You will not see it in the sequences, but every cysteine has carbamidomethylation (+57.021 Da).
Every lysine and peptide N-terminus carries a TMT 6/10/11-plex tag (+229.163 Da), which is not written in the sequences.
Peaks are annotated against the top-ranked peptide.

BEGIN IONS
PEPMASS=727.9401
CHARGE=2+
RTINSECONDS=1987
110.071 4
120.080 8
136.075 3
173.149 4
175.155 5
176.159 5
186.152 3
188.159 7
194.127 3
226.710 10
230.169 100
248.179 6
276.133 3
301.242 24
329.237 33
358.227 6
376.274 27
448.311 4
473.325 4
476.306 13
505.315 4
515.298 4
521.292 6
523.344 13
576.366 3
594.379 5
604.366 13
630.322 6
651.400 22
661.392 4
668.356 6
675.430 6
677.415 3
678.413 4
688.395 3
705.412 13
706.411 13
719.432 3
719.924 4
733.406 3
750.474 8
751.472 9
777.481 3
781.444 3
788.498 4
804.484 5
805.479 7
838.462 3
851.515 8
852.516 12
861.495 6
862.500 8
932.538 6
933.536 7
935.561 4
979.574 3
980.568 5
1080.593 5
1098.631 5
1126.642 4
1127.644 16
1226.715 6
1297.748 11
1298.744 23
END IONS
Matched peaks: 376.27 is y1 +K | 523.34 is y2 +F | 594.38 is y3 +A | 651.40 is y4 +G | 750.47 is y5 +V | 851.52 is y6 +T | 979.57 is y7 +Q | 1126.64 is y8 +F | 329.24 is b1 +V | 476.31 is b2 +F | 604.37 is b3 +Q | 705.41 is b4 +T | 804.48 is b5 +V | 861.50 is b6 +G | 932.54 is b7 +A | 301.24 is a1 | 448.31 is a2 | 576.37 is a3 | 677.42 is a4 | 719.43 is parent-NH3^2 | 276.13 is int. GAF | 120.08 is F immonium | 230.17 is tag ion | 719.92 is parent-NH3^2 isotope
Candidate peptides:
1. VFQTVGAFK	99%
Mods: only the fixed ones; Elemental formula: C64[13C]8H113N13[15N]2O16; Calculated mass: 1453.8699 Da; Intensity explained: 57%; Bonds covered: 8 of 8; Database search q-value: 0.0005; Observed mass: 1453.866 Da; Specificity: one end was not made by the enzyme

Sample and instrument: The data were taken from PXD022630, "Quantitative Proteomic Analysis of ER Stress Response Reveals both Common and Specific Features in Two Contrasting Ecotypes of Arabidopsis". This one is from Arabidopsis thaliana. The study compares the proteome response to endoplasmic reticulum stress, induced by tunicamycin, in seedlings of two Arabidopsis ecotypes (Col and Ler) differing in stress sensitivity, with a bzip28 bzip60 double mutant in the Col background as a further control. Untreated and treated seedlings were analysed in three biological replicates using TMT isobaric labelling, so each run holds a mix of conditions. Sample conditions: material: whole seedlings. Enzyme used for proteolysis: trypsin. Acquisition details: instrument Q Exactive, fragmentation HCD.